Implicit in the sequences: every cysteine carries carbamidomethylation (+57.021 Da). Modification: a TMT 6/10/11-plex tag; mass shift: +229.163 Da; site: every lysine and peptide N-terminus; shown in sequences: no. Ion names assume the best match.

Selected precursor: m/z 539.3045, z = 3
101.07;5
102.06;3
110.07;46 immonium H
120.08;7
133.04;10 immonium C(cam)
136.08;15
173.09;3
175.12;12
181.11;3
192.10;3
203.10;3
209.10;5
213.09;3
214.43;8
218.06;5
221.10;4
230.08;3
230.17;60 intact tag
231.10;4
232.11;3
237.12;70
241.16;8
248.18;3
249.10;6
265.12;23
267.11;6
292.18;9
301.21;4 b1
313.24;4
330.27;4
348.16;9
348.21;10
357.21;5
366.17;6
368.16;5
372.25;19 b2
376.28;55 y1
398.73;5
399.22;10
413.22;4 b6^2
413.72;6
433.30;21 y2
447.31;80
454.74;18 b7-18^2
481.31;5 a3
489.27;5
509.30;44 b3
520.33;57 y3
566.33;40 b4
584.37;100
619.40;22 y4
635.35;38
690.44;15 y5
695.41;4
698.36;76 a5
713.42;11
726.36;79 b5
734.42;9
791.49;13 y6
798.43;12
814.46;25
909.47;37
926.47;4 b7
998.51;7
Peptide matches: {"AAHGCVTAVSGK": "99%"}
Chemical formula: C63[13C]8H120N18[15N]2O20S
Share of listed intensity explained: 49%
Cleavages seen: 11 of 11
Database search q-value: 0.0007
Species: Homo sapiens

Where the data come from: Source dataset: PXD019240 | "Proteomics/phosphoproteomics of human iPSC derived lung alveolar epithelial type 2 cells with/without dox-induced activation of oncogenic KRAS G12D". Biological source: Homo sapiens. The digesting enzyme was trypsin. Tandem mass spectra were obtained on Q Exactive HF-X. Where isotope peaks gave a fragment's charge, it was converted to its singly charged m/z.